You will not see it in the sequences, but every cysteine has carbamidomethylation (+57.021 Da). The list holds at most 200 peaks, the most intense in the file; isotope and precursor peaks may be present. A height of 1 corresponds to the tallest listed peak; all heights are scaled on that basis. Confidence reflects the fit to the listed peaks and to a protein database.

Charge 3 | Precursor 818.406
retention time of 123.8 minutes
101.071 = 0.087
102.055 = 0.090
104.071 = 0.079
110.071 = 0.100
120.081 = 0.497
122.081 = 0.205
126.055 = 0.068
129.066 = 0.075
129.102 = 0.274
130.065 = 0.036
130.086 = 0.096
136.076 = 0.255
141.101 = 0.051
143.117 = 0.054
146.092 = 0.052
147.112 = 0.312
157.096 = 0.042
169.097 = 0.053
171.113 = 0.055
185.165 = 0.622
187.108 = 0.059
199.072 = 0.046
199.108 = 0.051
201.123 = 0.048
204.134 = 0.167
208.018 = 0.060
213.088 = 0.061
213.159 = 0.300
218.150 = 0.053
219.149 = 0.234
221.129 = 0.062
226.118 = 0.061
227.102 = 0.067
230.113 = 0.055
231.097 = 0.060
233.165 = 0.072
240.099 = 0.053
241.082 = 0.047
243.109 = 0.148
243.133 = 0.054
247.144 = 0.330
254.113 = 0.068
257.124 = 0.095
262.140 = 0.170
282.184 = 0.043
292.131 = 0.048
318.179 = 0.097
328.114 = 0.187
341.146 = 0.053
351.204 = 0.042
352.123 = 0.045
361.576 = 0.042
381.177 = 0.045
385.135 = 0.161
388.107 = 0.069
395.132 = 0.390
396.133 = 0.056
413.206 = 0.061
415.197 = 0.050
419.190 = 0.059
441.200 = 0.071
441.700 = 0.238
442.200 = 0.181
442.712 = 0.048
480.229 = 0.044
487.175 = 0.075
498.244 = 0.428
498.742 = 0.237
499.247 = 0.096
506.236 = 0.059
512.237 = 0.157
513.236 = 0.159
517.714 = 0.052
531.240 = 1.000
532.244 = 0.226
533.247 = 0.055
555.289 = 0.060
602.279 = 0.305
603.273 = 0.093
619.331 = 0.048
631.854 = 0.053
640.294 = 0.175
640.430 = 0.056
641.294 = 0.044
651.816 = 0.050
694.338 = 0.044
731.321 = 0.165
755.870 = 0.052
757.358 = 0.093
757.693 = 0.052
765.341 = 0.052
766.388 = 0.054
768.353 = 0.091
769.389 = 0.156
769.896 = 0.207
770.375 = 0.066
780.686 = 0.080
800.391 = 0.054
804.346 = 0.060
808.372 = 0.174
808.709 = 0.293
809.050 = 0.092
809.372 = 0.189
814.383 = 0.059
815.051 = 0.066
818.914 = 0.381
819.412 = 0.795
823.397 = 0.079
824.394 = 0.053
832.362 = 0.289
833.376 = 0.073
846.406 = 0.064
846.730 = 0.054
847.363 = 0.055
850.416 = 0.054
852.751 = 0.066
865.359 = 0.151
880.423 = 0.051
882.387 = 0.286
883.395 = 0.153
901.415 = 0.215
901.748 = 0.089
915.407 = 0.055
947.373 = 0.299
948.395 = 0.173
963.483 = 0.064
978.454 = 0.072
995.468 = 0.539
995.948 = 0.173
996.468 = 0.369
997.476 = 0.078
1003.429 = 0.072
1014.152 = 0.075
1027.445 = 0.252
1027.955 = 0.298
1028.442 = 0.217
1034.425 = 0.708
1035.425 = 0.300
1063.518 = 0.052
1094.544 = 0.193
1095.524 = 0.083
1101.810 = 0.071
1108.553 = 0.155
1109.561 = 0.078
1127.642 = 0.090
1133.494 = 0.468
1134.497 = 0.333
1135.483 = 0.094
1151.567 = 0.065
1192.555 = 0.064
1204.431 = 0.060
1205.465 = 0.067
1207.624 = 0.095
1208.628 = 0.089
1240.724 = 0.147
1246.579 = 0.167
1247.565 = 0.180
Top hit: VIPDDLAQQNLIVSN(deam)TEAPGDDK (confidence 99%)
Chemical formula: C104H169N27O41 | Explained intensity: 33% | Cleavages seen: 11 of 22 | From protein: Desmocollin-2 (DSC2, Q02487) | Location: 727-749 | Observed mass: 2452.196 Da
Fragment ions: 531.240 -> y5, 1034.425 -> y10, 185.165 -> a2, 1133.494 -> y11, 1134.497 -> y11 13C, 147.112 -> y1, 602.279 -> y6, 1035.425 -> y10 13C, 213.159 -> b2, 832.362 -> y8, 129.102 -> y1-H2O, 532.244 -> y5 13C, 1094.544 -> b10, 328.114 -> int. PDD, 640.294 -> int. PDDLAQ, 262.140 -> y2, 1246.579 -> y12, 731.321 -> y7, 385.135 -> int. PGDD, 512.237 -> int. PDDLA, 130.086 -> y1-NH3, 1207.624 -> b11, 102.055 -> immonium E, 1208.628 -> b11 13C, 101.071 -> immonium Q, 441.200 -> int. IPDD, 963.483 -> b9-NH3, 226.118 -> int. APG, 533.247 -> y5 13C2, 341.146 -> int. APGD, 517.714 -> y10 2+, 641.294 -> int. PDDLAQ 13C

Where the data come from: Origin (species): Homo sapiens. Recorded for this sample: method: Q Exactive, LC-MS/MS. Digestion of the proteins employed trypsin. The data were collected using HCD fragmentation.